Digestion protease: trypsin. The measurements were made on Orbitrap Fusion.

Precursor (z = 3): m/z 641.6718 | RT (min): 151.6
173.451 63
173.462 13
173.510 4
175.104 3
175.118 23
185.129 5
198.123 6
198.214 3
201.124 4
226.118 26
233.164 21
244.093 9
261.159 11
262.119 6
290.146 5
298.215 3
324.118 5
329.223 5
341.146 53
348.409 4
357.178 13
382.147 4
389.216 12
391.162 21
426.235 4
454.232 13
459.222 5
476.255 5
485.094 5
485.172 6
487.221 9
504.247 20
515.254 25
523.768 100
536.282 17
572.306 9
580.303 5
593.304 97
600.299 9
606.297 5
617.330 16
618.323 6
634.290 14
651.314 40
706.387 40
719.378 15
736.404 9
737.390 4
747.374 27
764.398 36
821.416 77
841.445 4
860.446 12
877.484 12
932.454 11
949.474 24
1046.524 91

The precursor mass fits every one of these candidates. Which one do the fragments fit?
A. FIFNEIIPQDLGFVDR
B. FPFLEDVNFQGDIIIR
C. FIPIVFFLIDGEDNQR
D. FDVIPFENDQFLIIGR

A - FIFNEIIPQDLGFVDR.

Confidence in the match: 0.99
Matched peaks:
| m/z | ion |
|---|---|
| 175.12 | y1 |
| 198.12 | PQ-CO internal |
| 226.12 | PQ internal |
| 233.16 | a2 |
| 244.09 | NE internal |
| 261.16 | b2 |
| 262.12 | FN internal |
| 290.15 | y2 |
| 341.15 | PQD internal |
| 357.18 | NEI internal |
| 389.22 | y3 |
| 391.16 | FNE internal |
| 454.23 | IPQD internal |
| 504.25 | IFNE internal |
| 515.25 | y9-NH3++ |
| 523.77 | y9++ |
| 536.28 | y4 |
| 580.30 | y10++ |
| 593.30 | y5 |
| 634.29 | b5-NH3 |
| 651.31 | b5 |
| 706.39 | y6 |
| 736.40 | a6 |
| 747.37 | b6-NH3 |
| 764.40 | b6 |
| 821.42 | y7 |
| 877.48 | b7 |
| 932.45 | y8-NH3 |
| 949.47 | y8 |
| 1046.52 | y9 |